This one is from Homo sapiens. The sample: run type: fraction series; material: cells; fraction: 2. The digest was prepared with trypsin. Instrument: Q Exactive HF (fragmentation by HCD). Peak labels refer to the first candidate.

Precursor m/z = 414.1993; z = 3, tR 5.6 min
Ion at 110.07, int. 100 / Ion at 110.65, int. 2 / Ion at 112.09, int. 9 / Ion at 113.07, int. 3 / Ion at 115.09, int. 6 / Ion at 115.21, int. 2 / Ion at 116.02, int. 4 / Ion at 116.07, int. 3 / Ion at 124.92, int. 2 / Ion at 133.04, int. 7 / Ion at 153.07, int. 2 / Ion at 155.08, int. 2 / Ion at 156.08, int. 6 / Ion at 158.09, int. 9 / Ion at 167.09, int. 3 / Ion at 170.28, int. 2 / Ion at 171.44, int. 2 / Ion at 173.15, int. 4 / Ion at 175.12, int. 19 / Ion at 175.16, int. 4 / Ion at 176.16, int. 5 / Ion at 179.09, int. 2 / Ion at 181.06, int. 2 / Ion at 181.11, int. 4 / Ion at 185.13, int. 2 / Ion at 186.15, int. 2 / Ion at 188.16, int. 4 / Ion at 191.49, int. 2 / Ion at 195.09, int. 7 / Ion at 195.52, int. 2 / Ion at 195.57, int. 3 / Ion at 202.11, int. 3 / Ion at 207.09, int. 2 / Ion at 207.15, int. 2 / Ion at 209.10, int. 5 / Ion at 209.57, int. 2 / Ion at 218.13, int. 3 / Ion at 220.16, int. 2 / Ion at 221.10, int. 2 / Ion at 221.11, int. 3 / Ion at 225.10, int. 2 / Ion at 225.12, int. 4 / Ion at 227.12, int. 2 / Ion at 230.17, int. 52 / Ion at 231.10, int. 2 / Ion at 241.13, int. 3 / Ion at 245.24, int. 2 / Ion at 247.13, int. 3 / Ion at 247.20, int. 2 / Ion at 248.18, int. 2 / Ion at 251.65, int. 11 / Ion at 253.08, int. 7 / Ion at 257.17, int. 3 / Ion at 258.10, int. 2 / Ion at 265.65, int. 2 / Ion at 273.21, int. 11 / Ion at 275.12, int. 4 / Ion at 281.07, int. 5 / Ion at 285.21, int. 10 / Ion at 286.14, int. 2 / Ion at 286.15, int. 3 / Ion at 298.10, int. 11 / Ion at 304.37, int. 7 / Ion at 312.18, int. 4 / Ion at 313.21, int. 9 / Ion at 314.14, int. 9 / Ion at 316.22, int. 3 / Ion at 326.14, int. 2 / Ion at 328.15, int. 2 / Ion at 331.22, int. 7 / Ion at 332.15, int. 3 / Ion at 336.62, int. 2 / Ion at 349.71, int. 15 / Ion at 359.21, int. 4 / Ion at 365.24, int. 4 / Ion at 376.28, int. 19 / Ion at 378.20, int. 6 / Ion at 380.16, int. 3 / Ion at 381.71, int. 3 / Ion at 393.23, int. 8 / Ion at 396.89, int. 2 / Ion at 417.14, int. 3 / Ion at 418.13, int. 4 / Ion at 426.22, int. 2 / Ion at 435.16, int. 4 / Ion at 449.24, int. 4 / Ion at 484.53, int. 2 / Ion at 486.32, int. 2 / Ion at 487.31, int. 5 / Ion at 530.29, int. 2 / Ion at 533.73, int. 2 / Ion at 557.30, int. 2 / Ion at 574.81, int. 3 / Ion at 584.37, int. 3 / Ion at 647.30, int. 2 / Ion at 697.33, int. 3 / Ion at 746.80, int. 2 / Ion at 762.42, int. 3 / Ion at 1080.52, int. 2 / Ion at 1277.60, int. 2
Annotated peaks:
110.07  imm H
112.09  imm R-NH3
158.09  y1-NH3
175.12  y1
225.12  y3++
230.17  tag ion
265.65  b2++
312.18  y2
365.24  a1
393.23  b1
449.24  y3
530.29  b2
647.30  y5-CH4SO
Rank 1: [TMT6plex]-YHM[Oxidation]DHHR, 90%
Backbone bonds with an ion: 5 of 6; Organism: Homo sapiens